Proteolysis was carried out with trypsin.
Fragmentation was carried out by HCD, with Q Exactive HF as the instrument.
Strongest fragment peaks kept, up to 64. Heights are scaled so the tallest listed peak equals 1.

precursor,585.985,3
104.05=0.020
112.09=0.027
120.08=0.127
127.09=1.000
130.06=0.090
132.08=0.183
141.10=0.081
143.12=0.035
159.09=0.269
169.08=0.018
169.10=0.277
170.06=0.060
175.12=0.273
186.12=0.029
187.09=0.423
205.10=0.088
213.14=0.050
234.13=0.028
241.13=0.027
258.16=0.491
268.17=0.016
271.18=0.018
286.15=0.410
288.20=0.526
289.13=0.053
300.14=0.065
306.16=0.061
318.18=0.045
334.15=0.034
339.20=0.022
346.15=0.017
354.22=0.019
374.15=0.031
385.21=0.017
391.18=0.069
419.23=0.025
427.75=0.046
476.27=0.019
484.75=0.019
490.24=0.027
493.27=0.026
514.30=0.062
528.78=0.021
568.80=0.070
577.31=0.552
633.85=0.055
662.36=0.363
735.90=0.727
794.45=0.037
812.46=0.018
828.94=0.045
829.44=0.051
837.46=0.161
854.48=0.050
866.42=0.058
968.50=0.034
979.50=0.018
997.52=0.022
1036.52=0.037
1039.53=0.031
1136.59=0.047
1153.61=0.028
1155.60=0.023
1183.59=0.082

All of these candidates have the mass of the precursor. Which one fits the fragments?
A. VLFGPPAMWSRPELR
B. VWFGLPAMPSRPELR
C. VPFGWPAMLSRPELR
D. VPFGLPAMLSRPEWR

Choose B, VWFGLPAMPSRPELR.

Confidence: confident
Assigned peaks:
y1	175.12
y2	288.20
y4	514.30
y7	854.48
y7++	427.75
y8++	493.27
y9++	528.78
y10	1153.61
y10++	577.31
y11++	633.85
y12++	662.36
y13++	735.90
y14++	828.94
b2	286.15
b4	490.24
y2-NH3	271.18
y7-NH3	837.46
y7-NH3++	419.23
y8-NH3	968.50
y8-NH3++	484.75
y9-NH3	1039.53
y10-NH3	1136.59
y10-NH3++	568.80
a2	258.16
int. PA-CO	141.10
int. PA	169.10
int. FG	205.10
int. GLP	268.17
int. PAM	300.14
int. WF-CO	306.16
int. FGL	318.18
int. WF	334.15
int. GLPA	339.20
int. WFG	391.18
immonium M	104.05
immonium R-NH3	112.09
immonium F	120.08
immonium W	159.09
y14++ iso1	829.44